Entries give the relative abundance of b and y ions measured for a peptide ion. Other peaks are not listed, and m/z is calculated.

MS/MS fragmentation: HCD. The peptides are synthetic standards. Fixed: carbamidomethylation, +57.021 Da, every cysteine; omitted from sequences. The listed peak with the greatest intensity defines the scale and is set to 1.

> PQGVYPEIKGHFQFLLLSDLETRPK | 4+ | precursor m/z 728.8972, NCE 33
-----
147.113 | 0.40 y1
226.119 | 0.35 b2
244.166 | 0.27 y2
283.140 | 0.20 b3
372.224 | 0.20 y6++
382.208 | 0.17 b4
473.254 | 0.35 y8++
494.589 | 0.13 b13+++
501.314 | 0.37 y4
529.796 | 0.10 y9++
545.272 | 0.13 b5
581.307 | 0.11 b15+++
630.357 | 0.75 y5
677.351 | 0.16 b12++
716.414 | 0.10 y12++
741.380 | 0.12 b13++
743.441 | 0.36 y6
814.915 | 0.67 b14++
858.468 | 0.72 y7
871.457 | 0.85 b15++
927.999 | 0.26 b16++
945.500 | 1.00 y8
951.018 | 0.22 y16++
984.541 | 0.14 b17++
1058.584 | 0.38 y9
1085.570 | 0.24 b19++
1171.668 | 0.21 y10
-----

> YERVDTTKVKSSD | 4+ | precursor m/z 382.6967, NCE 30
-----
134.045 | 0.56 y1
221.077 | 0.18 y2
268.140 | 0.08 y5++
382.711 | 0.25 y7++
412.558 | 0.19 y11+++
433.235 | 0.27 y8++
436.204 | 0.34 y4
455.572 | 1.00 y12+++
535.272 | 0.51 y5
663.367 | 0.23 y6
764.357 | 0.11 b6
-----

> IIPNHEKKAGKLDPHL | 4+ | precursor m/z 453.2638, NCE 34
-----
132.102 | 0.07 y1
227.175 | 0.15 b2
269.161 | 0.35 y2
366.214 | 1.00 y3
390.224 | 0.03 y7++
425.743 | 0.01 y8++
458.261 | 0.02 y12+++
481.241 | 0.02 y4
489.790 | 0.02 y9++
496.276 | 0.09 y13+++
528.627 | 0.16 y14+++
594.325 | 0.06 y5
618.359 | 0.02 y11++
686.888 | 0.07 y12++
743.910 | 0.03 y13++
779.441 | 0.04 y7
850.478 | 0.04 y8
978.573 | 0.02 y9
1106.668 | 0.02 y10
-----

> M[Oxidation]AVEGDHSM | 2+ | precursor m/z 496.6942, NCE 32
-----
150.058 | 1.00 y1
219.080 | 0.62 b2
237.090 | 0.59 y2
318.148 | 0.25 b3
374.149 | 0.22 y3
546.198 | 0.27 y5
675.240 | 0.38 y6
774.309 | 0.42 y7
845.346 | 0.23 y8
-----

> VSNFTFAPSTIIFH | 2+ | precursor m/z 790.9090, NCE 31
-----
156.077 | 0.48 y1
187.108 | 0.08 b2
301.151 | 0.27 b3
303.145 | 0.40 y2
407.727 | 0.05 y7++
416.229 | 0.32 y3
443.245 | 0.01 y8++
448.219 | 0.13 b4
529.313 | 0.08 y4
549.267 | 0.08 b5
630.361 | 0.06 y5
696.335 | 0.04 b6
717.393 | 0.06 y6
767.372 | 0.06 b7
814.446 | 1.00 y7
885.483 | 0.49 y8
1032.551 | 0.46 y9
1133.599 | 0.42 y10
1280.667 | 0.10 y11
1394.710 | 0.02 y12
1481.742 | 0.01 y13
-----

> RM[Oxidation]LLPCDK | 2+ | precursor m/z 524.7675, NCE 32
-----
147.113 | 0.39 y1
262.140 | 0.43 y2
265.660 | 0.06 b4++
304.144 | 0.02 b2
314.186 | 0.03 b5++
417.228 | 0.12 b3
422.170 | 0.14 y3
519.223 | 0.89 y4
530.312 | 1.00 b4
627.365 | 0.02 b5
745.391 | 0.02 y6
787.395 | 0.14 b6
892.427 | 0.02 y7
902.422 | 0.23 b7
-----

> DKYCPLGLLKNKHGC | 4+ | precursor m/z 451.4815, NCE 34
-----
179.048 | 0.41 y1
236.070 | 0.14 y2
244.129 | 0.08 b2
284.115 | 0.03 b4++
286.153 | 0.03 y7+++
323.848 | 0.01 y8+++
332.642 | 0.03 b5++
342.855 | 0.02 y9+++
372.185 | 0.11 y6++
373.129 | 0.22 y3
389.184 | 0.08 b6++
407.193 | 0.06 b3
412.901 | 0.09 y11+++
428.727 | 0.22 y7++
485.269 | 0.07 y8++
501.224 | 0.05 y4
513.779 | 1.00 y9++
563.297 | 0.01 y14+++
567.223 | 0.46 b4
570.321 | 0.17 y10++
615.267 | 0.15 y5
618.848 | 0.17 y11++
664.276 | 0.11 b5
743.362 | 0.15 y6
834.381 | 0.01 b7
856.446 | 0.06 y7
1026.551 | 0.02 y9
-----

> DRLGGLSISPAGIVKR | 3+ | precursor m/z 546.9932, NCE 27
-----
175.119 | 0.05 y1
272.135 | 0.01 b2
286.698 | 0.03 y5++
303.214 | 0.02 y2
322.216 | 0.02 y6++
350.193 | 0.09 b7++
370.742 | 1.00 y7++
402.282 | 0.06 y3
406.735 | 0.05 b8++
414.259 | 0.59 y8++
442.241 | 0.01 b4
450.251 | 0.33 b9++
470.801 | 0.04 y9++
498.777 | 0.03 b10++
499.262 | 0.03 b5
514.317 | 0.03 y10++
515.366 | 0.03 y4
534.296 | 0.02 b11++
562.807 | 0.01 b12++
572.388 | 0.23 y5
612.346 | 0.11 b6
619.349 | 0.01 b13++
643.425 | 0.16 y6
684.422 | 0.02 y14++
699.378 | 0.40 b7
740.478 | 0.78 y7
812.462 | 0.33 b8
827.510 | 0.26 y8
899.495 | 0.33 b9
940.594 | 0.02 y9
1027.626 | 0.01 y10
1067.584 | 0.01 b11
1124.606 | 0.01 b12
-----

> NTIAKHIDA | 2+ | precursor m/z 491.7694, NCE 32
-----
205.082 | 0.33 y2
216.098 | 0.73 b2
318.166 | 0.08 y3
329.182 | 0.15 b3
333.190 | 0.04 b6++
384.224 | 0.17 y7++
389.732 | 0.04 b7++
400.219 | 0.08 b4
434.748 | 0.18 y8++
447.246 | 0.23 b8++
455.225 | 0.54 y4
528.314 | 0.02 b5
583.320 | 0.31 y5
654.357 | 1.00 y6
665.373 | 0.16 b6
767.441 | 0.77 y7
778.457 | 0.07 b7
868.489 | 0.08 y8
-----

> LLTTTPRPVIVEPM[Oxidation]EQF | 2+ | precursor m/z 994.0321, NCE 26
-----
166.086 | 0.04 y1
227.175 | 0.09 b2
294.145 | 0.16 y2
328.223 | 0.05 b3
423.187 | 0.07 y3
429.271 | 0.01 b4
530.318 | 0.04 b5
546.842 | 0.01 b10++
570.223 | 0.03 y4
596.377 | 0.01 b11++
660.898 | 0.02 b12++
667.276 | 1.00 y5
709.424 | 0.01 b13++
729.376 | 0.04 y12++
779.900 | 0.01 y13++
782.942 | 0.02 b14++
783.472 | 0.06 b7
796.318 | 0.09 y6
830.424 | 0.01 y14++
847.463 | 0.04 b15++
880.948 | 0.02 y15++
895.387 | 0.03 y7
911.493 | 0.07 b16++
979.594 | 0.06 b9
1008.471 | 0.02 y8
1092.678 | 0.13 b10
1191.746 | 0.25 b11
1204.592 | 0.01 y10
1320.789 | 0.86 b12
1360.693 | 0.01 y11
1417.841 | 0.01 b13
1457.746 | 0.10 y12
1558.793 | 0.02 y13
1564.877 | 0.06 b14
1659.841 | 0.01 y14
1693.919 | 0.07 b15
1760.889 | 0.01 y15
-----

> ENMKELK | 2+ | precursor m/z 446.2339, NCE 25
-----
147.113 | 0.69 y1
244.093 | 0.13 b2
260.197 | 1.00 y2
381.713 | 0.22 y6++
648.375 | 0.23 y5
745.355 | 0.22 b6
-----

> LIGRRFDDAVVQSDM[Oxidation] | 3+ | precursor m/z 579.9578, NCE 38
-----
166.053 | 1.00 y1
227.175 | 0.06 b2
281.080 | 0.20 y2
368.112 | 0.05 y3
429.751 | 0.28 b7++
487.264 | 0.72 b8++
522.783 | 0.27 b9++
572.317 | 0.54 b10++
621.851 | 0.38 b11++
685.881 | 0.27 b12++
729.397 | 0.07 b13++
786.910 | 0.29 b14++
1143.627 | 0.03 b10
-----

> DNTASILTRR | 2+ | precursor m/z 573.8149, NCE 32
-----
175.119 | 0.09 y1
230.077 | 0.05 b2
329.722 | 0.01 y5++
331.125 | 0.03 b3
331.220 | 0.01 y2
373.238 | 0.02 y6++
402.162 | 0.01 b4
408.756 | 0.02 y7++
432.268 | 0.01 y3
459.280 | 0.04 y8++
489.194 | 0.01 b5
516.301 | 1.00 y9++
545.352 | 0.02 y4
658.436 | 0.01 y5
745.468 | 0.03 y6
816.505 | 0.02 y7
917.553 | 0.01 y8
972.511 | 0.03 b9
-----